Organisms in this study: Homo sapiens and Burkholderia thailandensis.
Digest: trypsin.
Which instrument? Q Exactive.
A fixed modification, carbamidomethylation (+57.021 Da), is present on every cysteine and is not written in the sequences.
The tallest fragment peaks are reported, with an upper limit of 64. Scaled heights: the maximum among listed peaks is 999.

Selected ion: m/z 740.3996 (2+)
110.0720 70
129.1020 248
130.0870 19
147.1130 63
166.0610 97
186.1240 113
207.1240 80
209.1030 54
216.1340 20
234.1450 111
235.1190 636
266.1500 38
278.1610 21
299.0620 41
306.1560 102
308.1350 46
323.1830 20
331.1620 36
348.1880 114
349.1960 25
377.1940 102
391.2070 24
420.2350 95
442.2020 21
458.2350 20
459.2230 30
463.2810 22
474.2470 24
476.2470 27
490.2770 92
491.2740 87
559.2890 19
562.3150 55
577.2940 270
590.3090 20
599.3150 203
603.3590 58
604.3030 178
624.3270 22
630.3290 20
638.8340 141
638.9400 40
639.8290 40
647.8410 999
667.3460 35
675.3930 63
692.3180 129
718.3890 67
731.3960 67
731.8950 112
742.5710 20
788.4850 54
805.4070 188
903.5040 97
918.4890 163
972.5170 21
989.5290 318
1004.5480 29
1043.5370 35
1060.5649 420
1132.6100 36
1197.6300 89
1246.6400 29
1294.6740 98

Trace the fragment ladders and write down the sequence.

The precursor has m/z 740.3996 and charge 2+, which gives a neutral mass of 1478.785 Da.

y series, read from the C-terminus, starting from water plus a proton (19.018):
y1 147.1130: +128.0952 = K
y2 234.1450: +87.0320 = S
y3 348.1880: +114.0430 = N
y4 476.2470: +128.0590 = Q
y5 577.2940: +101.0470 = T
y6 692.3180: +115.0240 = D
y7 805.4070: +113.0890 = L/I
y8 918.4890: +113.0820 = L/I
y9 989.5290: +71.0400 = A
y10 1060.5649: +71.0359 = A
y11 1197.6300: +137.0651 = H
y12 1294.6740: +97.0440 = P
Last y ion to MH+: 185.12 = a gap consistent with G + K

b series, reading in from the N-terminus, initial value a proton (1.007):
b2 186.1240: +185.1167 = a gap consistent with G + K
b4 420.2350: +234.1110 = a gap consistent with A + Y, or F + S, or H + P
b5 491.2740: +71.0390 = A
b6 562.3150: +71.0410 = A
b7 675.3930: +113.0780 = L/I
b8 788.4850: +113.0920 = L/I
b9 903.5040: +115.0190 = D
b10 1004.5480: +101.0440 = T
b11 1132.6100: +128.0620 = Q
Difference between MH+ less water and the last b ion: 329.17 = unidentified residues

From these steps alone: (185.1167 Da)PHAALLDTQNSK. L is written for L/I.

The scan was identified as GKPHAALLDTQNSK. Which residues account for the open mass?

185.1167 Da is GK, whose residues add up to 185.116.
Calculated mass 1478.784 Da; observed 1478.785 Da.

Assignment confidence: 99%
Matched peaks: 110.0720 = Imm-H, 129.1020 = y1-H2O, 130.0870 = y1-NH3, 147.1130 = y1, 186.1240 = b2, 207.1240 = internal PH-CO, 209.1030 = internal HA, 216.1340 = y2-H2O, 234.1450 = y2, 235.1190 = internal PH, 266.1500 = b3-NH3, 306.1560 = internal PHA, 331.1620 = y3-NH3, 348.1880 = y3, 377.1940 = internal PHAA, 420.2350 = b4, 458.2350 = y4-H2O, 459.2230 = y4-NH3, 463.2810 = a5, 474.2470 = b5-NH3, 476.2470 = y4, 490.2770 = internal PHAAL, 491.2740 = b5, 559.2890 = y5-H2O, 562.3150 = b6, 577.2940 = y5, 590.3090 = y11-H2O(2+), 599.3150 = y11(2+), 603.3590 = internal PHAALL, 638.8340 = y12-H2O(2+), 647.8410 = y12(2+), 667.3460 = b13(2+), 675.3930 = b7, 692.3180 = y6, 731.3960 = precursor-H2O(2+), 731.8950 = precursor-H2O(2+) iso1, 788.4850 = b8, 805.4070 = y7, 903.5040 = b9, 918.4890 = y8, 989.5290 = y9, 1004.5480 = b10, 1043.5370 = y10-NH3, 1060.5649 = y10, 1132.6100 = b11, 1197.6300 = y11, 1294.6740 = y12